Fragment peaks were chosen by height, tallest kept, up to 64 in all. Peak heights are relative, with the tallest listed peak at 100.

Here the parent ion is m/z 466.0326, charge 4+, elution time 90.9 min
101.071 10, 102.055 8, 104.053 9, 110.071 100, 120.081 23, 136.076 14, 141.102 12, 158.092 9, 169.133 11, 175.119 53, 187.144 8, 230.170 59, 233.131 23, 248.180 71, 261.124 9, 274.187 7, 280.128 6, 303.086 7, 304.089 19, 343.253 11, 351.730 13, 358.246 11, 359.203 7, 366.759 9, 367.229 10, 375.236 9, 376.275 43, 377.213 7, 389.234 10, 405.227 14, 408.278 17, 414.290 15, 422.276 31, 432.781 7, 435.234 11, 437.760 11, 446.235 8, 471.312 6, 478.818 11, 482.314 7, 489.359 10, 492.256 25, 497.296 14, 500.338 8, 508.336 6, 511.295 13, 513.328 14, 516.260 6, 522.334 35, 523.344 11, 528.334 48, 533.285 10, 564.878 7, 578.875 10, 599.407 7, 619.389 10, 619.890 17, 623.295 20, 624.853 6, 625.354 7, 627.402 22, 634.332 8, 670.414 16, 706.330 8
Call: [TMT6plex]-K[TMT6plex]QQISLATQMVR 0.99
Modified residues: a TMT 6/10/11-plex tag on the N-terminus and a TMT 6/10/11-plex tag on K1 | Elemental formula: C75[13C]8H147N21[15N]2O22S | Monoisotopic mass: 1860.1021 Da | Explained intensity: 28% | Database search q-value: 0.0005 | Organism: Mus musculus
Matched peaks:
101.071 Imm-Q
104.053 Imm-M
158.092 y1-NH3
175.119 y1
230.170 tag ion
274.187 y2
358.246 b2(2+)
405.227 y3
422.276 b3(2+)
478.818 b4(2+)
513.328 b5-H2O(2+)
516.260 y4-NH3
522.334 b5(2+)
533.285 y4
578.875 b6(2+)
634.332 y5

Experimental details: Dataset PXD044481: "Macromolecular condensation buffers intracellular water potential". The sample material stems from Mus musculus. The sample: material: primary lung fibroblasts; tmt channels: control, hypoosmotic, hyperosmotic, low temperature, high temperature (duplicates) mixed in one run. Digestion of the proteins employed trypsin. Acquisition: HCD on Q Exactive.